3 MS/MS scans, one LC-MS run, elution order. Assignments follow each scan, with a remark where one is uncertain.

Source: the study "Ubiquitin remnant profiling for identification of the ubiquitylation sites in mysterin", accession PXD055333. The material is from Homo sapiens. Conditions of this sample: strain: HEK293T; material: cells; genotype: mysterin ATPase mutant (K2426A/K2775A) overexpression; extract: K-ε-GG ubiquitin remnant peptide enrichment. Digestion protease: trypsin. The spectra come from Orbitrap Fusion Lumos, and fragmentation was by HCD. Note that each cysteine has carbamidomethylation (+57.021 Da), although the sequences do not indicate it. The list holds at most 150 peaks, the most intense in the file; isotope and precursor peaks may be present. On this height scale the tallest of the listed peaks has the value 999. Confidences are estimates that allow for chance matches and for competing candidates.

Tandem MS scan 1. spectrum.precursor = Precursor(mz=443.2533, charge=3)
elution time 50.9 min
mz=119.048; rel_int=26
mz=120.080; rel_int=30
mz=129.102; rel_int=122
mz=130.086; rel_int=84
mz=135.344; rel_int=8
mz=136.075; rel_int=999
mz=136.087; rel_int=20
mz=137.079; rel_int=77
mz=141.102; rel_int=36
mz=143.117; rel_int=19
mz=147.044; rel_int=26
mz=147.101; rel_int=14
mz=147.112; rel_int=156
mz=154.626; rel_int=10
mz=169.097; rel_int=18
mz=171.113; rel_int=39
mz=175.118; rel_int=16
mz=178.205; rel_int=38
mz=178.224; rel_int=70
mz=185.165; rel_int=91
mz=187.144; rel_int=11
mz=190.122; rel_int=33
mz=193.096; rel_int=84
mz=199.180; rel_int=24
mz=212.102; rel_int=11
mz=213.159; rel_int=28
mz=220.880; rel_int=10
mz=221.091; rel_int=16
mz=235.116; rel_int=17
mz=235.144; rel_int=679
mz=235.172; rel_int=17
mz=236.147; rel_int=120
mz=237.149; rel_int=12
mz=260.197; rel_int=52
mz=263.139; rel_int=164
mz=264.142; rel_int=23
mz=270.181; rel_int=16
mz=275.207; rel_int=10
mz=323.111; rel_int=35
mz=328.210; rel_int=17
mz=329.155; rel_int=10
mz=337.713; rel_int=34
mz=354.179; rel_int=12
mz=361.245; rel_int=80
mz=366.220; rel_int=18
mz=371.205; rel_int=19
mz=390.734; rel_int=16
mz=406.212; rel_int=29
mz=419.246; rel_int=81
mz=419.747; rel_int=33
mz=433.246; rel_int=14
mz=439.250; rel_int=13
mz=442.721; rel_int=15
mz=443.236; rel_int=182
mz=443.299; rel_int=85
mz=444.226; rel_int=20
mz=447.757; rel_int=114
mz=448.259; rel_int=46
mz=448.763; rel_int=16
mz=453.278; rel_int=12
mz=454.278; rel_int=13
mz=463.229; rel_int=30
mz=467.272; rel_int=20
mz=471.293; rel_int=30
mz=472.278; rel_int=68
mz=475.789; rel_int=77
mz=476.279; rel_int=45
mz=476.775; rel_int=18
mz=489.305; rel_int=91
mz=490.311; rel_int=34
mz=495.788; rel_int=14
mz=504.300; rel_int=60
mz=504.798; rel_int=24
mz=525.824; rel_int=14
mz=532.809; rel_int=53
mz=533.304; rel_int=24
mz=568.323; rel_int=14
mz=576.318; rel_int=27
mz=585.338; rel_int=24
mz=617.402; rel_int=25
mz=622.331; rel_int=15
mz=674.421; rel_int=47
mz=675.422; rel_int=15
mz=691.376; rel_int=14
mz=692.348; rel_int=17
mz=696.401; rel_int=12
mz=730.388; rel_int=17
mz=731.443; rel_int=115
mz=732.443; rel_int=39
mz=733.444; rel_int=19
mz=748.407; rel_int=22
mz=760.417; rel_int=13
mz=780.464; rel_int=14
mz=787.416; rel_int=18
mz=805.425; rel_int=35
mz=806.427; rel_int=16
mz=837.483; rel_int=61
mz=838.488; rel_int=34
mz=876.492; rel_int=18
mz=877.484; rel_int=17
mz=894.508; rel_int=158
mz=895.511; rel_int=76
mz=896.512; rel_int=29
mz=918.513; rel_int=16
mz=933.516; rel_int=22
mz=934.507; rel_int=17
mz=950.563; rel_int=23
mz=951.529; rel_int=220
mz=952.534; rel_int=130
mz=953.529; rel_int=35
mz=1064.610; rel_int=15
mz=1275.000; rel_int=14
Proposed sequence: no peptide assigned

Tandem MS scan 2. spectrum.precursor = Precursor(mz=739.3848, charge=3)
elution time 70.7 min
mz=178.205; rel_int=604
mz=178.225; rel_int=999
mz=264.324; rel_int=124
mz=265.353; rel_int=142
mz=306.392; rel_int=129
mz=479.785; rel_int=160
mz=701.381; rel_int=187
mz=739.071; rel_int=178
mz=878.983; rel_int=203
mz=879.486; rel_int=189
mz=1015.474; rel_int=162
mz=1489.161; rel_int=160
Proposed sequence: WSEGTTPQKKLECLKEPGK (40%); alternatively something else (60%)
Assignments:
| m/z | ion |
|---|---|
| 878.983 | y15^2 |
| 879.486 | y15^2 iso1 |
| 1015.474 | b9 |

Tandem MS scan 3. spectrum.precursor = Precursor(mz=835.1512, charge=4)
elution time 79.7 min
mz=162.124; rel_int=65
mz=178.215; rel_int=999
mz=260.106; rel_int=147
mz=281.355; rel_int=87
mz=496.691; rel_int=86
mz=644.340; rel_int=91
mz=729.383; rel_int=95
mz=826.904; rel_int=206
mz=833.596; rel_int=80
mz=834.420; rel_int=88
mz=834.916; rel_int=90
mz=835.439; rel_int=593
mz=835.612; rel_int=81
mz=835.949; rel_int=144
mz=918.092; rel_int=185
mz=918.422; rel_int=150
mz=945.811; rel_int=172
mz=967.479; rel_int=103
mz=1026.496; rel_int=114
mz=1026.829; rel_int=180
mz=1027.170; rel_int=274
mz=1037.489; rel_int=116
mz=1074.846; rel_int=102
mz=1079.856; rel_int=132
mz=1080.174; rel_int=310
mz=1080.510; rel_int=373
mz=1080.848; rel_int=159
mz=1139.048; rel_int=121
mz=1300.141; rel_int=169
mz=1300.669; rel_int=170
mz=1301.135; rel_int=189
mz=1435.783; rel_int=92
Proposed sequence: unassigned